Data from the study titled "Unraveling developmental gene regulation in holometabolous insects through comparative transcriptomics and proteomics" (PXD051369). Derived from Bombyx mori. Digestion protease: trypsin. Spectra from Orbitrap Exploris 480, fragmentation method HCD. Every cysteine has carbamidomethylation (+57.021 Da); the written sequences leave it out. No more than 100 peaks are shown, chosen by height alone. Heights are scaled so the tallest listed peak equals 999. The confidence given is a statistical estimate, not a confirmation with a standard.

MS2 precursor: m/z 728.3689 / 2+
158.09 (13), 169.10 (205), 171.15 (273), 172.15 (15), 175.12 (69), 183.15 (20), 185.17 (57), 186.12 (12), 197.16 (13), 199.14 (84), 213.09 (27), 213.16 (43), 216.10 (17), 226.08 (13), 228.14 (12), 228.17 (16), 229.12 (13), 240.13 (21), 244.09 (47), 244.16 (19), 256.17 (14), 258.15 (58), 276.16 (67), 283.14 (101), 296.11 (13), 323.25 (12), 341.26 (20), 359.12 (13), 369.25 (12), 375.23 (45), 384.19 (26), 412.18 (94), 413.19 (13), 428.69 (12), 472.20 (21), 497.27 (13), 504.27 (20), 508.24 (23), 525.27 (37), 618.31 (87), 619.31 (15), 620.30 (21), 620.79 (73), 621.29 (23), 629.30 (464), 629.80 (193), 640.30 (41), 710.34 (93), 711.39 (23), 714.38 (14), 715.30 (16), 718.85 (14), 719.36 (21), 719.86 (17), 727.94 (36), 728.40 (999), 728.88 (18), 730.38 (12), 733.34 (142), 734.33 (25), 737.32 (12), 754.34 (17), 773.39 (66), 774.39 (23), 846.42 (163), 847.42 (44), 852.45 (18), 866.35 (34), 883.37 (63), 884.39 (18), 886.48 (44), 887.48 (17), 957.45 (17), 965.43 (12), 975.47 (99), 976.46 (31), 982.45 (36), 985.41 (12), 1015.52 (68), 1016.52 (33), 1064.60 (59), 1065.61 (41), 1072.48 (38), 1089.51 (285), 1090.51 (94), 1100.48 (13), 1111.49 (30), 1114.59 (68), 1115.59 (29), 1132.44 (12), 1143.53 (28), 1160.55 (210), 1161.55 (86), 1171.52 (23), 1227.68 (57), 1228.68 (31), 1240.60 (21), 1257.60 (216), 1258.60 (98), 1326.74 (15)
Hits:
  VVPANELDNEVEK - confident
Precursor error: -1.4 ppm | Explained intensity: 58% | Cleavages seen: 10 of 12 | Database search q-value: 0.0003 | Protein match: Enoyl-CoA hydratase domain-containing protein 3, mitochondrial (A0A8R1WL64) | Position in protein: 200-212 | Precursor neutral mass: 1454.723 Da
Ions assigned: 276.16 (y2) | 375.23 (y3) | 504.27 (y4) | 618.31 (y5) | 733.34 (y6) | 846.42 (y7) | 975.47 (y8) | 1089.51 (y9) | 1160.55 (y10) | 1257.60 (y11) | 629.30 (y11(2+)) | 199.14 (b2) | 258.15 (y2-H2O) | 957.45 (y8-H2O) | 1072.48 (y9-NH3) | 1143.53 (y10-NH3) | 620.30 (y11-H2O(2+)) | 620.79 (y11-NH3(2+)) | 171.15 (a2) | 169.10 (int. PA) | 216.10 (int. NE-CO) | 226.08 (int. NE-H2O) | 229.12 (int. LD) | 244.09 (int. NE) | 283.14 (int. PAN) | 359.12 (int. DNE) | 412.18 (int. PANE) | 472.20 (int. NELD) | 525.27 (int. PANEL) | 640.30 (int. PANELD) | 172.15 (a2 13C) | 413.19 (int. PANE 13C) | 621.29 (y11-NH3(2+) 13C) | 629.80 (y11(2+) 13C) | 847.42 (y7 13C) | 976.46 (y8 13C) | 1090.51 (y9 13C) | 1161.55 (y10 13C) | 1258.60 (y11 13C)